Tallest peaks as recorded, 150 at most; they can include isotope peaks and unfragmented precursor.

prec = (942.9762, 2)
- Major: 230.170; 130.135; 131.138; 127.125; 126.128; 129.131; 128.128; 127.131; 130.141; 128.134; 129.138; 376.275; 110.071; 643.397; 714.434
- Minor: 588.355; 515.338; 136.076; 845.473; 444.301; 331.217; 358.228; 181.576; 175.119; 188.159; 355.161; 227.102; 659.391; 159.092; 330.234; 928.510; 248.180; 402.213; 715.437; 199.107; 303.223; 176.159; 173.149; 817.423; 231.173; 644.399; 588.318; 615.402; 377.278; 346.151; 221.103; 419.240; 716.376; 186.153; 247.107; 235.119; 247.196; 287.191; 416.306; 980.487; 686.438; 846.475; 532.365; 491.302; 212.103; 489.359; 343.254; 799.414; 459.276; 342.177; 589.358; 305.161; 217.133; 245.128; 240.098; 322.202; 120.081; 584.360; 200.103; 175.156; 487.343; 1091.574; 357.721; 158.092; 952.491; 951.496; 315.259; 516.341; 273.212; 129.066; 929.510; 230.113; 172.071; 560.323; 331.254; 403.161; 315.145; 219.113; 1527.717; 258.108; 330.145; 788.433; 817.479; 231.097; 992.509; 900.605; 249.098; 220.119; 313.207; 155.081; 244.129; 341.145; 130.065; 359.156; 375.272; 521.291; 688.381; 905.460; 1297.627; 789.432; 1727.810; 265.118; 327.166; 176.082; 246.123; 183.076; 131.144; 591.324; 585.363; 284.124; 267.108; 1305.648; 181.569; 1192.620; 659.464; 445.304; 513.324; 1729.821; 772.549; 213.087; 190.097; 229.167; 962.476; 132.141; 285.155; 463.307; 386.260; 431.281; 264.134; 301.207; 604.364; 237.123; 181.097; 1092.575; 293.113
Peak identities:
| m/z | ion |
|---|---|
| 175.119 | y1 |
| 419.240 | y3 |
| 591.324 | y5 |
| 905.460 | y7 |
| 1297.627 | y10 |
| 1527.717 | y12 |
| 358.228 | b1 |
| 459.276 | b2 |
| 588.318 | b3 |
| 716.376 | b4 |
| 817.423 | b5 |
| 980.487 | b6 |
| 158.092 | y1-NH3 |
| 305.161 | y2-NH3 |
| 402.213 | y3-NH3 |
| 799.414 | b5-H2O |
| 962.476 | b6-H2O |
| 330.234 | a1 |
| 431.281 | a2 |
| 560.323 | a3 |
| 688.381 | a4 |
| 789.432 | a5 |
| 952.491 | a6 |
| 120.081 | F immonium |
| 136.076 | Y immonium |
| 159.092 | W immonium |
| 230.170 | whole tag |
| 126.128 | reporter ion |
| 127.125 | reporter ion |
| 127.131 | reporter ion |
| 128.128 | reporter ion |
| 128.134 | reporter ion |
| 129.131 | reporter ion |
| 129.138 | reporter ion |
| 130.135 | reporter ion |
| 130.141 | reporter ion |
| 131.138 | reporter ion |
| 131.144 | reporter ion |
| 132.141 | reporter ion isotope |
| 231.173 | whole tag isotope |
Sequence: [TMT6plex]-QTEQTYWQATPFR
Estimated probability: 99%
Monoisotopic mass: 1883.9369 Da
Matched intensity: 55%
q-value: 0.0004
Stretches of unproven order: W7-Q8, A9-T10, P11-F12

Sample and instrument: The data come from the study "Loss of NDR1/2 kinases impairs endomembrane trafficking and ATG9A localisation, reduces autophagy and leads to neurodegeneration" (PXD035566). The biological source of the sample is Mus musculus. Conditions of this sample: strain: C57BL/6J background; material: hippocampus; time: postnatal day 20; extract: total proteome (phospho-enrichment flow-through), high-pH reversed-phase fraction; tmt mix: 5 control and 5 Ndr1/2 double knockout hippocampi; fraction: high-pH fraction 4. Cleavage enzyme: trypsin. The measurements used Orbitrap Eclipse as the mass spectrometer and HCD for fragmentation.